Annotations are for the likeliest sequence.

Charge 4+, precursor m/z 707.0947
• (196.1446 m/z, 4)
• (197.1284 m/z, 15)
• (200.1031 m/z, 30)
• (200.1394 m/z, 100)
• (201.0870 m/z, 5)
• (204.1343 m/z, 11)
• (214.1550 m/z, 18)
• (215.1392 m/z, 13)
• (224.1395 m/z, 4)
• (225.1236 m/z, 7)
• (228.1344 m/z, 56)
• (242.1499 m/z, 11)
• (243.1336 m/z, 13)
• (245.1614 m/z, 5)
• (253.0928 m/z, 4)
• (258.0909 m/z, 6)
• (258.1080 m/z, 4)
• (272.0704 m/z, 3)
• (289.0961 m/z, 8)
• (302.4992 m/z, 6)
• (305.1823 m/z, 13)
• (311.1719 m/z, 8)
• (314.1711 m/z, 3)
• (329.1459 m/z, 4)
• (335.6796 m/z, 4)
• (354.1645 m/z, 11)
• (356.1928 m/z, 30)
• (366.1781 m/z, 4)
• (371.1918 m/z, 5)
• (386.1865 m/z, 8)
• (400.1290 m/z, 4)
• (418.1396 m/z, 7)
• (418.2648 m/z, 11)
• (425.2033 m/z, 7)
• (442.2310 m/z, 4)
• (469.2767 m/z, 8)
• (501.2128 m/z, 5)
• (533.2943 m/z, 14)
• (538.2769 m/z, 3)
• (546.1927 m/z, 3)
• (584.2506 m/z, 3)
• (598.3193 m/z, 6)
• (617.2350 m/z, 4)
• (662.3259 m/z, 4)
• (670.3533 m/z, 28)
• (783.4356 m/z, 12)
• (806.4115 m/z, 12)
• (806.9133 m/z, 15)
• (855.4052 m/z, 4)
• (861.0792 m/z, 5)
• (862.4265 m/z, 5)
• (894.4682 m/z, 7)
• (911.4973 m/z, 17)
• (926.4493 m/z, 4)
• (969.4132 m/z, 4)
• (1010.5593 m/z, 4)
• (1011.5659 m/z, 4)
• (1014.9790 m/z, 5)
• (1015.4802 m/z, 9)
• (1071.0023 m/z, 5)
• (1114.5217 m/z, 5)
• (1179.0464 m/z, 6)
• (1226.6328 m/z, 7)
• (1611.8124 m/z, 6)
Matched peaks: y2 +GK 204.1343, y3 +T 305.1823, y4 +I 418.2648, y5 +D 533.2943, y6 +H 670.3533, y6(2+) 335.6796, y7 +I 783.4356, y8 +Q 911.4973, y9 +V 1010.5593, y11 +DT 1226.6328, y14 +PC[Carbamidomethyl]K 1611.8124, y14(2+) 806.4115, y17(2+) +C[Carbamidomethyl]QE 1014.9790, y19(2+) +AQ 1114.5217, y20(2+) +E 1179.0464, b2 +[Carbamidomethyl]-VA 228.1344, b3 +Q 356.1928, b4 +L 469.2767, b5 +E 598.3193, y8-NH3 894.4682, y15-NH3(2+) 862.4265, y16-NH3(2+) 926.4493, a2 200.1394, internal IT-H2O 197.1284, internal AQ 200.1031, internal EA 201.0870, internal QL-CO 214.1550, internal IT 215.1392, internal LE-H2O 225.1236, internal QL 242.1499, internal LE 243.1336, internal HD 253.0928, internal PC[Carbamidomethyl] 258.0909, internal QE 258.1080, internal QC[Carbamidomethyl] 289.0961, internal LEA 314.1711, internal EAQ 329.1459, internal IHD 366.1781, internal QLE 371.1918, internal PC[Carbamidomethyl]K 386.1865, internal C[Carbamidomethyl]QE-H2O 400.1290, internal C[Carbamidomethyl]QE 418.1396, internal AQLE 442.2310, internal PC[Carbamidomethyl]KD 501.2128, y14(2+) M+1 806.9133, y9 M+1 1011.5659, y17(2+) M+1 1015.4802
Best candidate: [Carbamidomethyl]-VAQLEAQC[Carbamidomethyl]QEPC[Carbamidomethyl]KDTVQIHDITGK - likely, 70%
Measured neutral mass: 2824.350 Da

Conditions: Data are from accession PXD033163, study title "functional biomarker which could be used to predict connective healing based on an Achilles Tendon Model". Origin (species): Homo sapiens. Pulverized tendon solubilized in urea/NaCl/ProteaseMAX with bead disruption, reduced, alkylated, trypsin digested overnight, C18 cleanup; C18 EASY-spray nanoLC on Ultimate 3000 with Q Exactive HF, data-dependent HCD; label-free quantification. The sample: material: Achilles tendon biopsy; clinical group: acute Achilles tendon rupture; method: C18 nanoLC, Q Exactive HF, data-dependent HCD. Proteolytic enzyme: trypsin. These are HCD spectra.